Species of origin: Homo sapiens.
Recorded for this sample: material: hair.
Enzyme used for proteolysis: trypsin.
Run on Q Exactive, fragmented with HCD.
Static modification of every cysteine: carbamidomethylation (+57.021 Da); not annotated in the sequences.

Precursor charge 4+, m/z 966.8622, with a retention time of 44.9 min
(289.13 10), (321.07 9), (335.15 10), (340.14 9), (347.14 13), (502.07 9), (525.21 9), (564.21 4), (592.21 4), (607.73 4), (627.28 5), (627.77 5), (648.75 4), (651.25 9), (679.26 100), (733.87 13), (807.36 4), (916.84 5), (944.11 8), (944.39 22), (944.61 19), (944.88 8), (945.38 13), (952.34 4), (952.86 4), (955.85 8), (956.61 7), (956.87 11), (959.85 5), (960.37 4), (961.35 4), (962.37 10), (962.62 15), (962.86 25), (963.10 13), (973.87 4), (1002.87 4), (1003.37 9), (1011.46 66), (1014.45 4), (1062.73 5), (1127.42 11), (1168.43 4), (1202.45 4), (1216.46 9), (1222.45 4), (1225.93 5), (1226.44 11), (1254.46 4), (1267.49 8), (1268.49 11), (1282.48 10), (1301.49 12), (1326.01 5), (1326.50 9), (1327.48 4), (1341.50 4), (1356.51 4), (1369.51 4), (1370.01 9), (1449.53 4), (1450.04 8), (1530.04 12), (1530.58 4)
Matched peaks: 335.15 (y2), 340.14 (b5^2), 564.21 (y8^2), 592.21 (b9^2), 607.73 (y9^2), 648.75 (b10^2), 651.25 (y10^2), 679.26 (b5), 807.36 (y6), 959.85 (y15^2), 962.37 (precursor-18^4), 962.62 (precursor-17^4), 973.87 (b15^2), 1062.73 (b25^3), 1127.42 (y8), 1225.93 (b19^2), 1282.48 (b20^2), 1301.49 (y10), 1326.01 (b21^2), 1326.50 (b21^2+i), 1341.50 (y21^2), 1369.51 (b22^2), 1370.01 (b22^2+i), 1449.53 (b23^2), 1450.04 (b23^2+i)
Peptide call: TTCCRPSCCISSCCRPSCCISSCCKPSCCR (0.90)
Mods: only the fixed ones; Elemental formula: C140H238N52O52S12; Monoisotopic mass: 3863.4226 Da; Precursor mass error: -0.8 ppm; Bonds covered: 12 of 29; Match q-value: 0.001; Taxon: Homo sapiens; Observed mass: 3863.420 Da; Order not fixed by the main ion series: T1-R5, P6-C9, S11-R15, P16-C19, P26-C28, C29-R30